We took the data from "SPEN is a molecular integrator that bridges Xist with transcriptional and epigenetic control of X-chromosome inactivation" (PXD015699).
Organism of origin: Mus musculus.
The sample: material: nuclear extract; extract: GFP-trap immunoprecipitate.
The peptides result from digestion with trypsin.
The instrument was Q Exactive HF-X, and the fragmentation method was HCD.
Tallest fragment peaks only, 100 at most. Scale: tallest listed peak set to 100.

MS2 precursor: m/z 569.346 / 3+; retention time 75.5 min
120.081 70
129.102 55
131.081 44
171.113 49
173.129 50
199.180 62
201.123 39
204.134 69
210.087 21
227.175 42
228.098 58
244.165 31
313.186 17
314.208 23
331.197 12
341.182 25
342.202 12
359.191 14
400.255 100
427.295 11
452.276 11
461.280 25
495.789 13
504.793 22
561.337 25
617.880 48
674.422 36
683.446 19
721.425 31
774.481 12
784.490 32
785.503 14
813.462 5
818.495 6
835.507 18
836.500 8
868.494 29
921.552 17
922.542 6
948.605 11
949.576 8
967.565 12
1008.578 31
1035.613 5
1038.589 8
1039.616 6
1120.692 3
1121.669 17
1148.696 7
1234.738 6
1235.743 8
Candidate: ASSLILLSHTLGLPVGK
Conf.: 0.99
Mods: none
Cleavages seen: 10 of 16
Species: Mus musculus
Measured neutral mass: 1705.016 Da
Order taken from the database: A1-S2, S3-L4, L11-L13, P14-V15, G16-K17
Annotation: 204.134 = y2 +GK, 400.255 = y4 +PV, 683.446 = y7 +LGL, 784.490 = y8 +T, 921.552 = y9 +H, 461.280 = y9++, 1008.578 = y10 +S, 504.793 = y10++, 1121.669 = y11 +L, 561.337 = y11++, 1234.738 = y12 +L, 617.880 = y12++, 674.422 = y13++ +I, 774.481 = y15++ +SL, 359.191 = b4, 922.542 = b9, 129.102 = y1-H2O, 452.276 = y9-H2O++, 495.789 = y10-H2O++, 228.098 = b3-H2O, 341.182 = b4-H2O, 131.081 = a2, 331.197 = a4, 171.113 = internal-LG, 173.129 = internal-SL-CO, 199.180 = internal-LI-CO, 201.123 = internal-SL, 227.175 = internal-LI, 314.208 = internal-SLI, 427.295 = internal-SLIL, 1235.743 = y12 iso1